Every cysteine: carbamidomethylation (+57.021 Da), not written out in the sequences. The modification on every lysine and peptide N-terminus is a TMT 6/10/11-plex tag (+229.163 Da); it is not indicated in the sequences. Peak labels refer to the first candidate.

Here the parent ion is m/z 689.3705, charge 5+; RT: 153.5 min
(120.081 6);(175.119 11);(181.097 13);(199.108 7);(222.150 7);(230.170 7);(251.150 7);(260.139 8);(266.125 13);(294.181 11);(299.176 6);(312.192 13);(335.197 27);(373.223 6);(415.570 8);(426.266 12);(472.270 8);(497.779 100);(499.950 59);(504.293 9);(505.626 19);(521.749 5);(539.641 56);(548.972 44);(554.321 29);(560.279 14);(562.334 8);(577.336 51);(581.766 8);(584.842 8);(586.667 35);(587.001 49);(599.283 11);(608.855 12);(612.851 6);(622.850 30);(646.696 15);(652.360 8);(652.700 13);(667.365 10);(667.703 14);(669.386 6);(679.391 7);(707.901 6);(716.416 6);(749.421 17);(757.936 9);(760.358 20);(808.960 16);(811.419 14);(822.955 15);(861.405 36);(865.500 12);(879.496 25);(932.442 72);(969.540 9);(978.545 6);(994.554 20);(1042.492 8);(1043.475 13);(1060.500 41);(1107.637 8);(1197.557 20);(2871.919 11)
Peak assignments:
175.119  y1 +R
560.279  y4 +QQE
760.358  y6 +AE
861.405  y7 +T
932.442  y8 +A
1060.500  y9 +Q
1197.557  y10 +H
599.283  y10^2
811.419  y14^2
222.150  b2^2 +GR
669.386  b4 +PE
335.197  b4^2
994.554  b7 +PLD
497.779  b7^2
1107.637  b8 +L
554.321  b8^2
622.850  b9^2 +H
415.570  b9^3
679.391  b10^2 +L
707.901  b11^2 +G
472.270  b11^3
749.421  b18^3
1042.492  y9-H2O
1043.475  y9-NH3
521.749  y9-H2O^2
426.266  b2-NH3
652.360  b4-NH3
181.097  int. PT-H2O
199.108  int. PT
251.150  int. LH
266.125  int. HQ
294.181  int. LPT-H2O
312.192  int. LPT
562.334  int. PTLLH
120.081  imm F
230.170  tag ion
Candidate: GRPEPLDLHLGM[+15.9949]FLPTLLHQATAEQQER (secure, 99%)
Modifications: oxidation on M12
Elemental formula: C149[13C]4H245N42[15N]O45S
Calculated monoisotopic mass: 3441.8030 Da
Precursor error: +3.8 ppm
Share of listed intensity explained: 54%
Precursor neutral mass: 3441.816 Da

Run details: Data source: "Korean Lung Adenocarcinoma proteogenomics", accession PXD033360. In terms of species, the sample is from Homo sapiens. The sample: material: lung tissue; clinical group: never-smoker lung adenocarcinoma without EGFR or ALK alteration; extract: tryptic peptides, high-pH reversed-phase fraction, global proteome; fraction: 13. Proteolysis: trypsin. Acquisition details: instrument Q Exactive, fragmentation HCD.